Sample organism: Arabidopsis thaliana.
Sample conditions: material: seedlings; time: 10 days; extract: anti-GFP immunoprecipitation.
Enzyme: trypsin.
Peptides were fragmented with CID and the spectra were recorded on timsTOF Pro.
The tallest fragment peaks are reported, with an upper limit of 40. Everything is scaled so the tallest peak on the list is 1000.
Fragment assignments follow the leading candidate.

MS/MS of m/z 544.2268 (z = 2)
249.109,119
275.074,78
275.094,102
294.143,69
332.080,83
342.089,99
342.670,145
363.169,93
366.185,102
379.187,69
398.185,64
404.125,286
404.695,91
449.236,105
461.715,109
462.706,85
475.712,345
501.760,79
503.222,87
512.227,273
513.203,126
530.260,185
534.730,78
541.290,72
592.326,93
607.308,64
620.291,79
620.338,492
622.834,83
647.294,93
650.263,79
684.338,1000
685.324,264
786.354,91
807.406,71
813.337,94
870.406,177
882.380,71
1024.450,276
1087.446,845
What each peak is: y4 = 530.26, y5++ +G = 294.14, y6 +P = 684.34, y6++ = 342.67, y8 +GE = 870.41, b3 +(cam)-C(cam)GE = 404.13, y6-CH4SO = 620.34, y7-H2O++ = 398.19
First choice: (cam)-C(cam)GEPGHM(ox)AR
Reliability: 75%
Alternative assignments: C(cam)GE(cam)PGHM(ox)AR (15%)
Measured neutral mass: 1086.439 Da